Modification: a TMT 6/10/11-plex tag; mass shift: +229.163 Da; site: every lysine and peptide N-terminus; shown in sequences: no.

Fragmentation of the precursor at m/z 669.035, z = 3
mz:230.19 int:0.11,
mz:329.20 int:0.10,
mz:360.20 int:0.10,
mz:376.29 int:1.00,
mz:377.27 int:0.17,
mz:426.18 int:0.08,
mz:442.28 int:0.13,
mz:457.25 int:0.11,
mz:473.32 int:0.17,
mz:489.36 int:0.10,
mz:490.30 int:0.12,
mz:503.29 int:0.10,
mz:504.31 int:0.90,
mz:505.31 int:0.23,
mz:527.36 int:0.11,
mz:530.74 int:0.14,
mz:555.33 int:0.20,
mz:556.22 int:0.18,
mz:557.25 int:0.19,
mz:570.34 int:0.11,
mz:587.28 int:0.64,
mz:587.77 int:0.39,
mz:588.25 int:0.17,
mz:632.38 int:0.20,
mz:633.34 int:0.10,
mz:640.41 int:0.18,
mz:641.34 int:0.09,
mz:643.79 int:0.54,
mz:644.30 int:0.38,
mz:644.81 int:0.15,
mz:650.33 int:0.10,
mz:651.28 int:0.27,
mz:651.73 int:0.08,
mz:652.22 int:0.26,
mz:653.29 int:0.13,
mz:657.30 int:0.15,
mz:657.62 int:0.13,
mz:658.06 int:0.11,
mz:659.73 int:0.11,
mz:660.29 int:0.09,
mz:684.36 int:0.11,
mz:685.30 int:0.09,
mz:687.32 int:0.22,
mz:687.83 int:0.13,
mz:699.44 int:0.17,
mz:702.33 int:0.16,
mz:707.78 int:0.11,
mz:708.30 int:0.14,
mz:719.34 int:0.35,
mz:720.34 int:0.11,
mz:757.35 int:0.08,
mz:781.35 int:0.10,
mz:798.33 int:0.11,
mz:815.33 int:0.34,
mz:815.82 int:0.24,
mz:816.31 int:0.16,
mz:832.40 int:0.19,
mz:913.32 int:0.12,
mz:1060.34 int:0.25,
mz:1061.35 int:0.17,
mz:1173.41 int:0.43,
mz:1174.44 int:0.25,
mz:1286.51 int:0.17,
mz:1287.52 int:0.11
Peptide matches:
1) VTSDPQSNDIMLVK, probability 0.99
Mods: only the fixed ones; Matched intensity: 42%; Backbone bonds with an ion: 5 of 13; Source protein: Granzyme K (GZMK, P49863); Protein positions: 108-121; Species: Homo sapiens; Measured neutral mass: 2004.083 Da; Order not fixed by the main ion series: T2-D4, P5-D9, M11-V13
Annotated peaks: 376.29 (y1) | 719.34 (y4) | 360.20 (y4(2+)) | 832.40 (y5) | 687.32 (y10(2+)) | 329.20 (b1) | 632.38 (b4) | 1173.41 (b9) | 587.28 (b9(2+)) | 1286.51 (b10) | 643.79 (b10(2+)) | 815.33 (b13(2+)) | 457.25 (y2-H2O) | 570.34 (y3-H2O) | 702.33 (y4-NH3) | 377.27 (y1 iso1) | 633.34 (b4 iso1) | 720.34 (y4 iso1) | 1174.44 (b9 iso1) | 1287.52 (b10 iso1)

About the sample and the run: Sample: Homo sapiens. The proteins had been digested by trypsin. Fragment spectra were generated by CID and measured on LTQ Orbitrap. Fragment tolerance: 0.5 m/z.